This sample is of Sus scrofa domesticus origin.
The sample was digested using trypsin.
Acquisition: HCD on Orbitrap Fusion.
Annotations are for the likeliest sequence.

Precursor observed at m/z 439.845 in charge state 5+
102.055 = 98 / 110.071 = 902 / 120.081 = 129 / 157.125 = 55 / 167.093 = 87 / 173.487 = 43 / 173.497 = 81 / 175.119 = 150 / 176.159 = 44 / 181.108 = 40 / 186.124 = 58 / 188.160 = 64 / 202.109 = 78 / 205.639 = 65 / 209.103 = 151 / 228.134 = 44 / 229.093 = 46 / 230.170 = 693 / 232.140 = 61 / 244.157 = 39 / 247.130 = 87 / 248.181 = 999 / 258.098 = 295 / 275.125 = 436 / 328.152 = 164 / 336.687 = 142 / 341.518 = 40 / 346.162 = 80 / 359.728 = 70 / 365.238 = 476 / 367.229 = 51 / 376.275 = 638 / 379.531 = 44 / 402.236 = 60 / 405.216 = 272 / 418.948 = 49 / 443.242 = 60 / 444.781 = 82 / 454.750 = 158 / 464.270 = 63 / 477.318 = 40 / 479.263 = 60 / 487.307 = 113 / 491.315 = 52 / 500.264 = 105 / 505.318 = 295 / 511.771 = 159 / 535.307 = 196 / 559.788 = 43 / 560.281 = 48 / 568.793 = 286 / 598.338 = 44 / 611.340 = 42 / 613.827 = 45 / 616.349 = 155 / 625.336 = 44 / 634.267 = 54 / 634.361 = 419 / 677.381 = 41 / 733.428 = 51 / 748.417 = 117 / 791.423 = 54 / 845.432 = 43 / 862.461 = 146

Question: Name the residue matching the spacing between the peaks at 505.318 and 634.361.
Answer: That is a gap of 129.043, so it matches glutamate (E) (residue mass 129.043).

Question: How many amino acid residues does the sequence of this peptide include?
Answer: 15 residues long.

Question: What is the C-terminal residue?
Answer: K (lysine).

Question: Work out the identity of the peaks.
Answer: 110.071 (immonium H); 230.170 (intact tag); 376.275 (y1); 634.361 (y3); 505.318 (y2); 568.793 (b8++); 405.216 (b5++); 511.771 (b7++); 454.750 (b6++); 616.349 (y3-H2O); 487.307 (y2-H2O); 102.055 (immonium E); 367.229 (b1); 733.428 (y4); 560.281 (b8-NH3++); 379.531 (b8+++); 625.336 (b9++); 559.788 (b8-H2O++); 341.518 (b7+++); 244.157 (y2-H2O++)

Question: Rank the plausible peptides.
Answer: [TMT6plex]-HHAAYVNNLNVVEEK[TMT6plex]
Chance of being right: 0.99

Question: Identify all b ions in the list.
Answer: b1, b5, b6, b7, b8 and b9.

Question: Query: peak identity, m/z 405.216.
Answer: Ion b5++ is the peak at m/z 405.216: the first 5 residues (HHAAY), charge 2+.